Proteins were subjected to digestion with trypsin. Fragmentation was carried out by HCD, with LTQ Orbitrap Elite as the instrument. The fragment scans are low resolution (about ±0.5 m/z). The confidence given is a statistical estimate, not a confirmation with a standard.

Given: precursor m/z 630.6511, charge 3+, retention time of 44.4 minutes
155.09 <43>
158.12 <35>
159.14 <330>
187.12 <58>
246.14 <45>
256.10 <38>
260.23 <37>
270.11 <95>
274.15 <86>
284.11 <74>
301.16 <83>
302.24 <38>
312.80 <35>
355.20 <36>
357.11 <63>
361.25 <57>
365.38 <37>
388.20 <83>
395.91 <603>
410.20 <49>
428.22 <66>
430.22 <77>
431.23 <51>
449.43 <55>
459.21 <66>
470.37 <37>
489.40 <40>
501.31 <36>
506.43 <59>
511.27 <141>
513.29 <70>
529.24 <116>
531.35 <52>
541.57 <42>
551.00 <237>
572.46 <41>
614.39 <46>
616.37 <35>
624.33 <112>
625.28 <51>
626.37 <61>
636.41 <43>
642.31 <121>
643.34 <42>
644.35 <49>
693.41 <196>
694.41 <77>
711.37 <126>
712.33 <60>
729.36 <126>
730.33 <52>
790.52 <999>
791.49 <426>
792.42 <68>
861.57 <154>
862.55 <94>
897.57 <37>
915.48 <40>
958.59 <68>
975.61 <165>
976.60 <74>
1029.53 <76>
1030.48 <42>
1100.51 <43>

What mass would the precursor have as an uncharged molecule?
It comes to 1888.931 Da, via (m/z − 1.00728) × 3.

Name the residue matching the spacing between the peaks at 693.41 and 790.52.
Spacing 97.11 -> proline (P), residue mass 97.05.

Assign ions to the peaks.
b2 155.09
imm W 159.14
y2 260.23
b3 270.11
b4 357.11
y3 361.25
y7++ 395.91
b5-H2O 410.20
b5 428.22
y4 489.40
b6-H2O 511.27
b6 529.24
b11++ 551.00
b7-H2O 624.33
b7-H2O M+1 625.28
y5 636.41
b7 642.31
b7 M+1 643.34
y6 693.41
y6 M+1 694.41
b8-H2O 711.37
b8-H2O M+1 712.33
b8 729.36
b8 M+1 730.33
y7 790.52
y7 M+1 791.49
y8 861.57
y8 M+1 862.55
b9 915.48
y9 975.61
y9 M+1 976.60
b10 1029.53
b10 M+1 1030.48
b11 1100.51

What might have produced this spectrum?
  PGDSATLSWNAPGFQTIK | 99%